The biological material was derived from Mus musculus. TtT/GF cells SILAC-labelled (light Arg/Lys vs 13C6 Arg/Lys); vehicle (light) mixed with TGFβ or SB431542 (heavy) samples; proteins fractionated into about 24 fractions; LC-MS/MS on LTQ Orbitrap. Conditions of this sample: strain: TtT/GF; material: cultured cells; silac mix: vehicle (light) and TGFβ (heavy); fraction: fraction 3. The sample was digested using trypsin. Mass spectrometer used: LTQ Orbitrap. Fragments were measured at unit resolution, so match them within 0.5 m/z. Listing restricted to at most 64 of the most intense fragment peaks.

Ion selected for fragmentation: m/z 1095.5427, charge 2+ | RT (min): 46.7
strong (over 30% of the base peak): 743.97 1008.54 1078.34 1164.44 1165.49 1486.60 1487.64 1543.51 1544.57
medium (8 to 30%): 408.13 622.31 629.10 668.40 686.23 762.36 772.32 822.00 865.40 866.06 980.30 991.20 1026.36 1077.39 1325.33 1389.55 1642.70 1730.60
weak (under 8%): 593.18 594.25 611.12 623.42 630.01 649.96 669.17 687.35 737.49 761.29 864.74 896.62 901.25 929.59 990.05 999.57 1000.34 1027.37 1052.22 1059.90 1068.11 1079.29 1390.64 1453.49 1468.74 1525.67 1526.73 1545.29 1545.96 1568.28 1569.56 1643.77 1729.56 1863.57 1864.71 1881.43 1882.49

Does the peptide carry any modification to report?
Yes, this peptide has a heavy SILAC label on R22.

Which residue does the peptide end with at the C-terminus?
That is arginine (R).

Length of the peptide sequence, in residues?
22 residues.

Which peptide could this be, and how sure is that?
1. SSGTGASVGPPQPSDQDTLVQR(+6.02) 99%

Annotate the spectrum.
  408.13 y3
  622.31 y5
  865.40 y7
  980.30 y8
  1164.44 y10
  1389.55 y12
  1486.60 y13
  743.97 y13++
  1543.51 y14
  772.32 y14++
  1642.70 y15
  822.00 y15++
  1008.54 y20++
  1026.36 b12
  1325.33 b15
  1453.49 b16
  1468.74 y13-H2O
  1525.67 y14-H2O
  629.10 b8-H2O
  686.23 b9-H2O or y12-H2O++
  623.42 y5 M+1
  630.01 b8-H2O M+1
  1027.37 b12 M+1
  1165.49 y10 M+1
  1390.64 y12 M+1
  1487.64 y13 M+1
  1526.73 y14-H2O M+1
  1544.57 y14 M+1
  1643.77 y15 M+1

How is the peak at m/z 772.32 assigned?
m/z 772.32, ion y14++, the last 14 residues (GPPQPSDQDTLVQR), charge 2+.

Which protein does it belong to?
PDZ and LIM domain protein 5 (Pdlim5, Q8CI51), residues 381 to 402.